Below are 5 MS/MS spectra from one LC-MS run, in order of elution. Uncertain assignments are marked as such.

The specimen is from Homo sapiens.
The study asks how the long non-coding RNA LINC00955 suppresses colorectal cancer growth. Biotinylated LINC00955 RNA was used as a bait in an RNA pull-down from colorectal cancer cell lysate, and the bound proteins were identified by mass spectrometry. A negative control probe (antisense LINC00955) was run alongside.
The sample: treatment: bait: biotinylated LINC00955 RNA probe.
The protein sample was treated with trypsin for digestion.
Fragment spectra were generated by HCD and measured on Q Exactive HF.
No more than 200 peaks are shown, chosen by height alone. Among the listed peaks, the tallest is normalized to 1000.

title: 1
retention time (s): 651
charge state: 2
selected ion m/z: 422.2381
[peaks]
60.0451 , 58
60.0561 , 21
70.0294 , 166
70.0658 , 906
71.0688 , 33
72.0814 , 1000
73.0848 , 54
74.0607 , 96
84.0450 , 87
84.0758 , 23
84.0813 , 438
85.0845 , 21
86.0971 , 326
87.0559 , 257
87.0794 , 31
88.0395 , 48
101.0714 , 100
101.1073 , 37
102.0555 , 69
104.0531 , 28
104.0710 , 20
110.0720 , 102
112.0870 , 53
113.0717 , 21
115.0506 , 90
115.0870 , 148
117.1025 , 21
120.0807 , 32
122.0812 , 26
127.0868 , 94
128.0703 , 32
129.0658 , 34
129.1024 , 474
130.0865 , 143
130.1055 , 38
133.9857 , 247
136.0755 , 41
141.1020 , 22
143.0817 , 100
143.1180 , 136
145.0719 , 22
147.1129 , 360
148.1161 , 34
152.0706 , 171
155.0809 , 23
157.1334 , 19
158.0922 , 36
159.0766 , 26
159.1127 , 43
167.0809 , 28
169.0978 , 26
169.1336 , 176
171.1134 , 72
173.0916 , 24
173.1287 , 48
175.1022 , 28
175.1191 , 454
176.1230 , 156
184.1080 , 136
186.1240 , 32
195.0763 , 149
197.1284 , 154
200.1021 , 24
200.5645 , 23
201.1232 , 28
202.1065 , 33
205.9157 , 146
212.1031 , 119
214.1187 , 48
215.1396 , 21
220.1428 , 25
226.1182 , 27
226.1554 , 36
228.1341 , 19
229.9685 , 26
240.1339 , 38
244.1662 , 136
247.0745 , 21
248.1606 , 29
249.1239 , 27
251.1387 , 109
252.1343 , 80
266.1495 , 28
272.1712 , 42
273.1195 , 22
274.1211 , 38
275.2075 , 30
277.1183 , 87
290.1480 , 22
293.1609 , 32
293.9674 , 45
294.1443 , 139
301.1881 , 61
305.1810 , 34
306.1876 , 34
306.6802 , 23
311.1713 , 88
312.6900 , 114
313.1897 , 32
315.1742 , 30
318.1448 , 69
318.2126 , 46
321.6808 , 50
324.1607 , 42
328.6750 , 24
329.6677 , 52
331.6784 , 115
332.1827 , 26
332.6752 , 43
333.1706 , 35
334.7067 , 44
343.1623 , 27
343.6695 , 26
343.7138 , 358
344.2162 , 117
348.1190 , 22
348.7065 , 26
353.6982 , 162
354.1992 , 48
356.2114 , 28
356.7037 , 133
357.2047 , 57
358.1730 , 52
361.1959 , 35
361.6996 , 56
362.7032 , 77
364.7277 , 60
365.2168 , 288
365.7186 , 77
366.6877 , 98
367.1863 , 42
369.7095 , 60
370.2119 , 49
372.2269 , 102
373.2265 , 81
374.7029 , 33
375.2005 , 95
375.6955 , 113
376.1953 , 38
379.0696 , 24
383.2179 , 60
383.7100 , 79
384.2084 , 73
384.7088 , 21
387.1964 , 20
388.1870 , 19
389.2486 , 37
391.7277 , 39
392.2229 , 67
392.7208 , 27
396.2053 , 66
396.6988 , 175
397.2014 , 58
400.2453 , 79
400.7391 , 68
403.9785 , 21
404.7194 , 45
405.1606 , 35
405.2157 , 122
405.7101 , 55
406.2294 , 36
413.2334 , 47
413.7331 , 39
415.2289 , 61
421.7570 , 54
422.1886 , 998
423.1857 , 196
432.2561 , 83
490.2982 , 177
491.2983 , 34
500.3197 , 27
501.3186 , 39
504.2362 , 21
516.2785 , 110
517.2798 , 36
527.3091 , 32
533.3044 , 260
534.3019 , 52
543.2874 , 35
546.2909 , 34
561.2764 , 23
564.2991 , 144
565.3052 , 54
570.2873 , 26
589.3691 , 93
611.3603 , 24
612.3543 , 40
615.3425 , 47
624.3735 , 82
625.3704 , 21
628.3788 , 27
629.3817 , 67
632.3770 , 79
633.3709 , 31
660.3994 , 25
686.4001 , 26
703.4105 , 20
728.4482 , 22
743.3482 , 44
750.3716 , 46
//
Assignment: NPVTNK(+43.01)K (0.90)
Intensity explained: 35%; Cleavages seen: 6 of 6; Protein match: U2 small nuclear ribonucleoprotein A' (SNRPA1, P09661); Taxon: Homo sapiens; Measured neutral mass: 842.462 Da
Ions assigned: 70.0658 immonium P, 71.0688 immonium P isotope, 72.0814 immonium V, 73.0848 immonium V isotope, 74.0607 immonium T, 84.0813 immonium K-NH3, 85.0845 immonium K-NH3 isotope, 87.0559 a1, 101.1073 immonium K, 129.1024 y1-H2O, 130.0865 y1-NH3, 130.1055 y1-H2O isotope, 147.1129 y1, 148.1161 y1 isotope, 184.1080 a2, 195.0763 b2-NH3, 212.1031 b2, 293.1609 b3-H2O, 294.1443 b3-NH3, 301.1881 y2-NH3, 311.1713 b3, 318.2126 y2, 356.2114 y6-H2O(2+), 356.7037 y6-NH3(2+), 357.2047 y6-NH3(2+) isotope, 365.2168 y6(2+), 365.7186 y6(2+) isotope, 387.1964 TNK(+43.01) internal, 413.2334 precursor-H2O(2+), 413.7331 precursor-H2O(2+) isotope, 415.2289 y3-NH3, 432.2561 y3, 516.2785 y4-NH3, 517.2798 y4-NH3 isotope, 533.3044 y4, 615.3425 y5-NH3, 632.3770 y5

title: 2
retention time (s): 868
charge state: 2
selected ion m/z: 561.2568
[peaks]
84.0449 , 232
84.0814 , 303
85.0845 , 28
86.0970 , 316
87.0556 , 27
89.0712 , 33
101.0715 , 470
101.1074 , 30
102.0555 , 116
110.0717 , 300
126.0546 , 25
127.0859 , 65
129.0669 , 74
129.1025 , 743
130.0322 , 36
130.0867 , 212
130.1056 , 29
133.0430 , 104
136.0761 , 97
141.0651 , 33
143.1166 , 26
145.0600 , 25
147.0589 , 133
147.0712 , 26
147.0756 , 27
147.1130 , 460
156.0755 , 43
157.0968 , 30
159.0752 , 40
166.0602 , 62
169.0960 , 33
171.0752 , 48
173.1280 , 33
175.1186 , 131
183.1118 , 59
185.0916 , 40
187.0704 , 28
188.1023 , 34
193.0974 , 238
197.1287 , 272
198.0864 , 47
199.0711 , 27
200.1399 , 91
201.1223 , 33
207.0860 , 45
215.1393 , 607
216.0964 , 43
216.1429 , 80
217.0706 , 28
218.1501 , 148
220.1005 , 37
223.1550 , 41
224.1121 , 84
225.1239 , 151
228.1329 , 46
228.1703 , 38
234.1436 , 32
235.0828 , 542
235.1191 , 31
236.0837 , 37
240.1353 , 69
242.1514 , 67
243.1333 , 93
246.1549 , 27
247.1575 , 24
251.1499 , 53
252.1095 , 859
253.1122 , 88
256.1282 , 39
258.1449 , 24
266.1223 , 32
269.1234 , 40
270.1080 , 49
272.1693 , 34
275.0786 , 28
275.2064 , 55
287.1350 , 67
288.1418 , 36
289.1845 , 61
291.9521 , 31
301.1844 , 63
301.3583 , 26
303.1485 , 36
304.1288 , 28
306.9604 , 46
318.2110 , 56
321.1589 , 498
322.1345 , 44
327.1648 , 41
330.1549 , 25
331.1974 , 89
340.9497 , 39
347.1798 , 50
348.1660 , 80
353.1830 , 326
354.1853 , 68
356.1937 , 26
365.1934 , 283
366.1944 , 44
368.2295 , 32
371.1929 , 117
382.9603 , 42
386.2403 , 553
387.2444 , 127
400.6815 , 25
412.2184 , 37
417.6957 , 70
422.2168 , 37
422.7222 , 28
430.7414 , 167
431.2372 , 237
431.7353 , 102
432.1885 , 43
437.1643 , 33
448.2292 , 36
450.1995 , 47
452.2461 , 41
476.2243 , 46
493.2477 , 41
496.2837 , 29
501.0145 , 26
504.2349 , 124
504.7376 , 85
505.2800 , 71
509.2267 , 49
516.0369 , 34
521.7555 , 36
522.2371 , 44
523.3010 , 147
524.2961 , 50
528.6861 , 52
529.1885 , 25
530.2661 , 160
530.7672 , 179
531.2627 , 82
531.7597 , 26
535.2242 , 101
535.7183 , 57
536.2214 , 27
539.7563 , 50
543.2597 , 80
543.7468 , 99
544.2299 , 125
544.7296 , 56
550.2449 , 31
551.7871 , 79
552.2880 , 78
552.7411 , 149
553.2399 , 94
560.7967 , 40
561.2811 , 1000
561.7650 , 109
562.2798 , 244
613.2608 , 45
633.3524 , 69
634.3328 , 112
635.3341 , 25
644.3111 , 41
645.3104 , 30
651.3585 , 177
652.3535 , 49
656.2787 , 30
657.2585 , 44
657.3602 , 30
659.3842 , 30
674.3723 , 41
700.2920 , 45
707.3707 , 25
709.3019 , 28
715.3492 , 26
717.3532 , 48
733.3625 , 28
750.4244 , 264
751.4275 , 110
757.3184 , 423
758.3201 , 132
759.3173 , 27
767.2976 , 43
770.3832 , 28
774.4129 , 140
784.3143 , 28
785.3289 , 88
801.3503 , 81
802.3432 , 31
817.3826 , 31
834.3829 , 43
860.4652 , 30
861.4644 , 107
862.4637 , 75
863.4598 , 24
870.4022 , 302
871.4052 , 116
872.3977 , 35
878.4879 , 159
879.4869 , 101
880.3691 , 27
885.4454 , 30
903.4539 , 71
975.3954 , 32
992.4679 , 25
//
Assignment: NHLGSYEC(+71.04)K (0.75)
Measured neutral mass: 1120.499 Da
Ions assigned: 84.0449 immonium E-H2O, 84.0814 immonium K-NH3, 85.0845 immonium K-NH3 isotope, 86.0970 immonium L/I, 87.0556 a1, 101.1074 immonium K, 102.0555 immonium E, 110.0717 immonium H, 129.1025 y1-H2O, 130.0867 y1-NH3, 130.1056 y1-H2O isotope, 136.0761 immonium Y, 147.1130 y1, 224.1121 a2, 235.0828 b2-NH3, 236.0837 b2-NH3 isotope, 240.1353 LGS-H2O internal, 252.1095 b2, 253.1122 b2 isotope, 258.1449 LGS internal, 303.1485 y2-H2O, 304.1288 y2-NH3, 321.1589 y2, 347.1798 b3-H2O, 348.1660 b3-NH3, 365.1934 b3, 366.1944 b3 isotope, 422.2168 b4, 432.1885 y3-H2O, 437.1643 GSYE internal, 450.1995 y3, 504.2349 y8(2+), 504.7376 y8(2+) isotope, 552.7411 precursor-NH3(2+), 553.2399 precursor-NH3(2+) isotope, 613.2608 y4, 700.2920 y5, 757.3184 y6, 758.3201 y6 isotope, 759.3173 y6 2nd isotope, 801.3503 b7, 870.4022 y7, 871.4052 y7 isotope, 975.3954 b8

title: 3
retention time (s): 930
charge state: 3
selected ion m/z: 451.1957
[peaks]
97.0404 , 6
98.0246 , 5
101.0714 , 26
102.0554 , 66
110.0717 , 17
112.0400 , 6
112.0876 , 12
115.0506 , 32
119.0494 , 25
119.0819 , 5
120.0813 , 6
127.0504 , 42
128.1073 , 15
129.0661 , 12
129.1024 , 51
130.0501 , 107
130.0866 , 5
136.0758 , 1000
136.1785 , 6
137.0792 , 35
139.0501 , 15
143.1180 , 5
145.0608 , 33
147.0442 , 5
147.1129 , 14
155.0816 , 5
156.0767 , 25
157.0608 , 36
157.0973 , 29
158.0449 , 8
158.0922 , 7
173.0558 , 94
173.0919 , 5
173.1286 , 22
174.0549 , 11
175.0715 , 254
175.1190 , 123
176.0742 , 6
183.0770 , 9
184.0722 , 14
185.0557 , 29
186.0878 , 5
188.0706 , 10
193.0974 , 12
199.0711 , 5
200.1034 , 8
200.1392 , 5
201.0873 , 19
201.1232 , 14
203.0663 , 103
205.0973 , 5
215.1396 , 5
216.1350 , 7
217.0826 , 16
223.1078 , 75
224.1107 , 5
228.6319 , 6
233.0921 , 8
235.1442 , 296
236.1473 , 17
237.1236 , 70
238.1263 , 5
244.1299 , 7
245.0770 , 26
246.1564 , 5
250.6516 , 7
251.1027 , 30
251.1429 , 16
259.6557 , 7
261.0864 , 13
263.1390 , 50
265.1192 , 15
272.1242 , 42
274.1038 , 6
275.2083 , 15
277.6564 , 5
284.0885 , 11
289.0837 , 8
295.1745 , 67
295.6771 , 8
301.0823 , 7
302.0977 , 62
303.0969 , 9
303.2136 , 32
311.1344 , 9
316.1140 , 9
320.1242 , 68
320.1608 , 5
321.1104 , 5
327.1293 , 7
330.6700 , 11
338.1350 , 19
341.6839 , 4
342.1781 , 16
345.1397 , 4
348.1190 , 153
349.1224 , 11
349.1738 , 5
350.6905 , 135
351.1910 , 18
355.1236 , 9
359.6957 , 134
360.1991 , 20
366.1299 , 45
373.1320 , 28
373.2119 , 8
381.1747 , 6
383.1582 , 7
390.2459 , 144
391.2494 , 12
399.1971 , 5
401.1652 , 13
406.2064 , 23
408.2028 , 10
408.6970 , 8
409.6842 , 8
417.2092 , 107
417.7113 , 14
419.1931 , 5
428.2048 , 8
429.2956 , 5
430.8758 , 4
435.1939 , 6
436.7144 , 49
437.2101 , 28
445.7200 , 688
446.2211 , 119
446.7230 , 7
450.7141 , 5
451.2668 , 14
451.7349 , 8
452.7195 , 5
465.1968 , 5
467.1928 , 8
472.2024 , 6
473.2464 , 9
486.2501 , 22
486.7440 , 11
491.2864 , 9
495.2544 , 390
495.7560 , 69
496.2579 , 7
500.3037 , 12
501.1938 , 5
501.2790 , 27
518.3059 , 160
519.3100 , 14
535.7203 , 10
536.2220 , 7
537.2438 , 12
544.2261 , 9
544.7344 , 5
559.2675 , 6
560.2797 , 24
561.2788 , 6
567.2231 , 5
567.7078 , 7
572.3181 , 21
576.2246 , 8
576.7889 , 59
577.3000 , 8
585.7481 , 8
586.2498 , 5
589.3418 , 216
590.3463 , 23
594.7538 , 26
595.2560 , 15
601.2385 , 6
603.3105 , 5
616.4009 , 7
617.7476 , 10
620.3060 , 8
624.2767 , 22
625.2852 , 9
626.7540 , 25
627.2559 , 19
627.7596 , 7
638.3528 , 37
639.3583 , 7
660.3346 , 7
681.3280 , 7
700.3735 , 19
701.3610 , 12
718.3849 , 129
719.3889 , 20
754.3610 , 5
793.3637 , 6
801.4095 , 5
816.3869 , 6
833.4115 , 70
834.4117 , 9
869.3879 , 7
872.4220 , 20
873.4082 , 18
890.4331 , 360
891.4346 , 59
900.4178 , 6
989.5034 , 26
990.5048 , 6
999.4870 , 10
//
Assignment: VTW(+31.99)DGHSGSM(+15.99)AR (0.30)
Measured neutral mass: 1350.565 Da
Ions assigned: 110.0717 immonium H, 112.0876 immonium R-NH3, 158.0922 y1-NH3, 173.1286 a2, 175.1190 y1, 201.1232 b2, 246.1564 y2, 349.1738 y7-CH4SO(2+), 381.1747 y7(2+), 401.1652 y8-NH3(2+), 409.6842 y8(2+), 419.1931 b3, 435.1939 y9-CH4SO(2+), 467.1928 y9(2+), 473.2464 y5-CH4SO, 537.2438 y5, 560.2797 y6-CH4SO, 561.2788 y6-CH4SO isotope, 567.2231 y10-H2O(2+), 576.2246 y10(2+), 594.7538 y11-CH4SO(2+), 595.2560 y11-CH4SO(2+) isotope, 617.7476 y11-H2O(2+), 624.2767 y6, 625.2852 y6 isotope, 626.7540 y11(2+), 627.2559 y11(2+) isotope, 627.7596 y11(2+) 2nd isotope, 754.3610 y8-CH4SO, 869.3879 y9-CH4SO

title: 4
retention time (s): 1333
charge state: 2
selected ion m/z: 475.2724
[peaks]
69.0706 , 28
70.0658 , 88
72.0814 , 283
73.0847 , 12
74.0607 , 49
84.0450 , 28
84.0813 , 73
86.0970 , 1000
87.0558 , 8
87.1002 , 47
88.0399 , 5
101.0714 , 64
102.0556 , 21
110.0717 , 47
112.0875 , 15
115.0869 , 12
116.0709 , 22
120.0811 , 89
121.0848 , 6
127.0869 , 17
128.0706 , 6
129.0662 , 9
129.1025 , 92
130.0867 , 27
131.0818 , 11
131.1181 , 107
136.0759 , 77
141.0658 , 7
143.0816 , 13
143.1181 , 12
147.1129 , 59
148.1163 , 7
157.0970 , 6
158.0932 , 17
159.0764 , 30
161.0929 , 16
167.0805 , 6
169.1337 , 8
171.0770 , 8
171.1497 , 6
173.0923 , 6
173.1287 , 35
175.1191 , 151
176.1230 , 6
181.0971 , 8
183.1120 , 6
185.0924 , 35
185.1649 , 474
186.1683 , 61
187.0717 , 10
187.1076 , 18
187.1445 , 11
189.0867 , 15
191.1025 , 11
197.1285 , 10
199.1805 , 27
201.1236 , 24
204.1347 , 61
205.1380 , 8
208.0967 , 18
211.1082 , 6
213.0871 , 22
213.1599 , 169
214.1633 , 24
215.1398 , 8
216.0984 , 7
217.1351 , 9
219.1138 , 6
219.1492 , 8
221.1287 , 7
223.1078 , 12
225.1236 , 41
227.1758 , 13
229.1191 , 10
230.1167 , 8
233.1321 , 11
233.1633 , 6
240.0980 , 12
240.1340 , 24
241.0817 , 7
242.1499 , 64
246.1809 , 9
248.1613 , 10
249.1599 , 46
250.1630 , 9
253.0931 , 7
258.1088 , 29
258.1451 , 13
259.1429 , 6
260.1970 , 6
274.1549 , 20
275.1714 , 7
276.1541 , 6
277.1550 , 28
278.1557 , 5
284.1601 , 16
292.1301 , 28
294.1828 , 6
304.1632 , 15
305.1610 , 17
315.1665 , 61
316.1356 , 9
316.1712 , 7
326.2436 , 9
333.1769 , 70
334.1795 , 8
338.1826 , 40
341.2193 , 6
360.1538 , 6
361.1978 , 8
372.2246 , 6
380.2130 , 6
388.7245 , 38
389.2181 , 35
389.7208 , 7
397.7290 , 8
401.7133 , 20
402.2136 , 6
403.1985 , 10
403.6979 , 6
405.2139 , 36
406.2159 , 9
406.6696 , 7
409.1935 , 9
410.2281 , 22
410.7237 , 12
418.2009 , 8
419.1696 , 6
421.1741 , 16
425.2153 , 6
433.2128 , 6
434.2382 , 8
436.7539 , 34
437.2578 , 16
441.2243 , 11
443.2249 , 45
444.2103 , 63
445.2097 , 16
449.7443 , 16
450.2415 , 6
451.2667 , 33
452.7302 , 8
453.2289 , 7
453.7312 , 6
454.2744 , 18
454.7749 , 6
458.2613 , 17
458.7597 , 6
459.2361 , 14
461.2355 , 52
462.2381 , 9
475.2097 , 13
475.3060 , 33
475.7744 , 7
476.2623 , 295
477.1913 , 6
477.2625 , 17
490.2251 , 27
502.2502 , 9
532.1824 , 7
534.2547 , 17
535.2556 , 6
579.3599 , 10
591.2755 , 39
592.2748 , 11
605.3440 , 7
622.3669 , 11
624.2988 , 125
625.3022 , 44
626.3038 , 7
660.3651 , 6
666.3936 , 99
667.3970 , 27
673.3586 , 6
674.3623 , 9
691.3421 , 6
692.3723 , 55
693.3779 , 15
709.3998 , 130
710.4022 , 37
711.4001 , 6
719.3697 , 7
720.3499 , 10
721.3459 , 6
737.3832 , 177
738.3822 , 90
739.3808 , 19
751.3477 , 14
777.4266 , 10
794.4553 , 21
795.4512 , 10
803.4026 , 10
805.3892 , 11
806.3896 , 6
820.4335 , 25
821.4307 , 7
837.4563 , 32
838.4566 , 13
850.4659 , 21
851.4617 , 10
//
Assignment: VIIYQE(+57.02)K (0.75)
Measured neutral mass: 948.530 Da
Ions assigned: 72.0814 immonium V, 73.0847 immonium V isotope, 84.0450 immonium Q-NH3, 84.0813 immonium K-NH3, 86.0970 immonium L/I, 87.1002 immonium L/I isotope, 101.0714 immonium Q, 129.1025 y1-H2O, 130.0867 y1-NH3, 136.0759 immonium Y, 147.1129 y1, 148.1163 y1 isotope, 185.1649 a2, 186.1683 a2 isotope, 199.1805 II-CO internal, 213.1599 b2, 214.1633 b2 isotope, 227.1758 II internal, 249.1599 IY-CO internal, 250.1630 IY-CO internal isotope, 277.1550 IY internal, 278.1557 IY internal isotope, 292.1301 YQ internal, 315.1665 y2-H2O, 316.1712 y2-H2O isotope, 326.2436 b3, 333.1769 y2, 334.1795 y2 isotope, 405.2139 IYQ internal, 406.2159 IYQ internal isotope, 443.2249 y3-H2O, 444.2103 y3-NH3, 445.2097 y3-NH3 isotope, 461.2355 y3, 462.2381 y3 isotope, 591.2755 IYQE(+57.02) internal, 592.2748 IYQE(+57.02) internal isotope, 624.2988 y4, 625.3022 y4 isotope, 626.3038 y4 2nd isotope, 719.3697 y5-H2O, 720.3499 y5-NH3, 737.3832 y5, 738.3822 y5 isotope, 739.3808 y5 2nd isotope, 850.4659 y6, 851.4617 y6 isotope

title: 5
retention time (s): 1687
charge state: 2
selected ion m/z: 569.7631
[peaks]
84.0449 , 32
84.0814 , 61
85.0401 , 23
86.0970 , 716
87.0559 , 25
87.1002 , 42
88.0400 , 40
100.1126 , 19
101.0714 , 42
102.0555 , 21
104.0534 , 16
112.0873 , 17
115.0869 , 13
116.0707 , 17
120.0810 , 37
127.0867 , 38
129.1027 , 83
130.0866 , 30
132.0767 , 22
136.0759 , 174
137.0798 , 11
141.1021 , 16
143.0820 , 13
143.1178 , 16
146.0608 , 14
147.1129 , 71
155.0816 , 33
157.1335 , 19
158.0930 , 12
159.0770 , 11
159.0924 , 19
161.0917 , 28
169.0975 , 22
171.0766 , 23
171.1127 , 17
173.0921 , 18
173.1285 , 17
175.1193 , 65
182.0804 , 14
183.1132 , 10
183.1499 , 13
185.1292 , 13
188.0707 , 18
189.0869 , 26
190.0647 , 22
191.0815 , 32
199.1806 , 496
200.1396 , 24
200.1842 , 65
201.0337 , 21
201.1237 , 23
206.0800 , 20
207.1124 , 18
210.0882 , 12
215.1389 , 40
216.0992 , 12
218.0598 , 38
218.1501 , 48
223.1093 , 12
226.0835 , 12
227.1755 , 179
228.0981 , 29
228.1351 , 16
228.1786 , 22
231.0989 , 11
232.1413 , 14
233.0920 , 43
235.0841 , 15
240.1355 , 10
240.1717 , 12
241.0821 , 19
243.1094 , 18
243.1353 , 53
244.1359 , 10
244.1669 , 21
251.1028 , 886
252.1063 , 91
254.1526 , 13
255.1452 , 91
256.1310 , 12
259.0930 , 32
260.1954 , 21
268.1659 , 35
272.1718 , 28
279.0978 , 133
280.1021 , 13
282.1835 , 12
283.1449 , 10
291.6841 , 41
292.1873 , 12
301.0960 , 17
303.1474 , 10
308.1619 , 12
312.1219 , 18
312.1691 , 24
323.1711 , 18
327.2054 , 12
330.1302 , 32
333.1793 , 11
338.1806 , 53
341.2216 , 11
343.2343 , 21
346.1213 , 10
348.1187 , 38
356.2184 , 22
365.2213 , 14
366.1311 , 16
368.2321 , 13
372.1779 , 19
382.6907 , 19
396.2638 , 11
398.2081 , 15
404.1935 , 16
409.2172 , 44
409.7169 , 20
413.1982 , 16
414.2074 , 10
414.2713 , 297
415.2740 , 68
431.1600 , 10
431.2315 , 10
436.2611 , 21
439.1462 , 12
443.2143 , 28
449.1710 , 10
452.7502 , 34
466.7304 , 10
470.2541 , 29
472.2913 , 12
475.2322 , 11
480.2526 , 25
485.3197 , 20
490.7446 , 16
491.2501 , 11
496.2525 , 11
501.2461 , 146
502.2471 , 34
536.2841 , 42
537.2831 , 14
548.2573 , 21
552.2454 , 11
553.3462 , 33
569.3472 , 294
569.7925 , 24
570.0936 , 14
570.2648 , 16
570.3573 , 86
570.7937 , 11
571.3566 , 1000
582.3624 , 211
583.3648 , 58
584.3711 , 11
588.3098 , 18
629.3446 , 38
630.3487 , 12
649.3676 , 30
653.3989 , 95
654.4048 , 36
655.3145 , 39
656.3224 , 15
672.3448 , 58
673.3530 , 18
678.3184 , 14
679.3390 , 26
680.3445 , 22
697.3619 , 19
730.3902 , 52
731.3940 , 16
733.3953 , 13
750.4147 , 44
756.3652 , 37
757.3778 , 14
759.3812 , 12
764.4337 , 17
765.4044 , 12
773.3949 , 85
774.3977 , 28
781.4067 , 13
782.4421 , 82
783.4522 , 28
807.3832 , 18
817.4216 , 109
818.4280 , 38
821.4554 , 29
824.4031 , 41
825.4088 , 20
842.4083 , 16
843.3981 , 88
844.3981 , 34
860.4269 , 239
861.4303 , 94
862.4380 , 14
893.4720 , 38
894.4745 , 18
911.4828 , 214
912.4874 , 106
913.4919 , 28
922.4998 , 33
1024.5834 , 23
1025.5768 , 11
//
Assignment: DYSTK(+43.01)YRY (0.90)
Intensity explained: 24%; Cleavages seen: 6 of 7; Protein match: Thioredoxin-like protein 4A (TXNL4A, P83876); Taxon: Homo sapiens; Measured neutral mass: 1137.512 Da
Ions assigned: 88.0400 a1, 112.0873 immonium R-NH3, 136.0759 immonium Y, 137.0798 immonium Y isotope, 182.0804 y1, 251.1028 a2, 252.1063 a2 isotope, 279.0978 b2, 280.1021 b2 isotope, 338.1806 y2, 348.1187 b3-H2O, 366.1311 b3, 449.1710 b4-H2O, 501.2461 y3, 502.2471 y3 isotope, 655.3145 y4-NH3, 656.3224 y4-NH3 isotope, 672.3448 y4, 673.3530 y4 isotope, 756.3652 y5-NH3, 773.3949 y5, 774.3977 y5 isotope, 842.4083 y6-H2O, 843.3981 y6-NH3, 844.3981 y6-NH3 isotope, 860.4269 y6, 861.4303 y6 isotope, 862.4380 y6 2nd isotope